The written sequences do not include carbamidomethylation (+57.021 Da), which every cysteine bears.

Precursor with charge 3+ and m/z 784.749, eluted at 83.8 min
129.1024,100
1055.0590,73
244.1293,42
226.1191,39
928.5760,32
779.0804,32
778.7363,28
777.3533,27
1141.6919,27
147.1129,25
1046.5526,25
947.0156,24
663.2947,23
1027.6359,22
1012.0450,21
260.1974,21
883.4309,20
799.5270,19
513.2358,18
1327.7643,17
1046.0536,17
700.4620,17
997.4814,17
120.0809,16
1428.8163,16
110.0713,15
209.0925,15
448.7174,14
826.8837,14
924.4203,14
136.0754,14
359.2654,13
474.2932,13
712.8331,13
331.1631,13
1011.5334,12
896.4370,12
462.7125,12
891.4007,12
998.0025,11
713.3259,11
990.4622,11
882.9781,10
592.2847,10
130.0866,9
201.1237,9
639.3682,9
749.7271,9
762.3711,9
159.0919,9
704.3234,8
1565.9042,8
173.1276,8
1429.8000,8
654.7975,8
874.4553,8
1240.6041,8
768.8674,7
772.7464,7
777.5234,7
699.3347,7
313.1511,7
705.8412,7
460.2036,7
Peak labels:
immonium H	110.07
y1-H2O	129.10
y1-NH3	130.09
y1	147.11
immonium W	159.09
b2-H2O	226.12
b2	244.13
y2	260.20
b3-H2O	313.15
b3	331.16
y3	359.27
b4	460.20
b9++	462.71
y4	474.29
b10++	513.24
b12++	663.29
y6	700.46
b13-NH3++	704.32
b13++	712.83
b14++	777.35
p-H2O+++	778.74
y7	799.53
b15++	826.88
y15++	882.98
b16++	883.43
b9	924.42
y8	928.58
y17++	947.02
b18++	997.48
y18++	1011.53
y9	1027.64
y19-H2O++	1046.05
y19-NH3++	1046.55
y19++	1055.06
y10	1141.69
y11	1327.76
y12	1428.82
Match: DKSEGAQAHTWNVEVLIDVLK [very high]
PTMs: none
Elemental formula: C104H166N28O34
Monoisotopic mass: 2351.2121 Da
Intensity explained: 74%
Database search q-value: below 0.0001
Organism: Mus musculus
Neutral mass: 2351.225 Da

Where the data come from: The biological source of the sample is Mus musculus. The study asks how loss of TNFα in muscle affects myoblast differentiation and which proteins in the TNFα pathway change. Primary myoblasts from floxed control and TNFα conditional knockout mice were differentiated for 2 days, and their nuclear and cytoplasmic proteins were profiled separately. Recorded for this sample: material: primary myoblasts; genotype: floxed control (Tnf flox); time: 2 days differentiation; extract: nuclear protein fraction. The peptides result from digestion with trypsin. Recorded with HCD fragmentation (instrument: Orbitrap Exploris 480).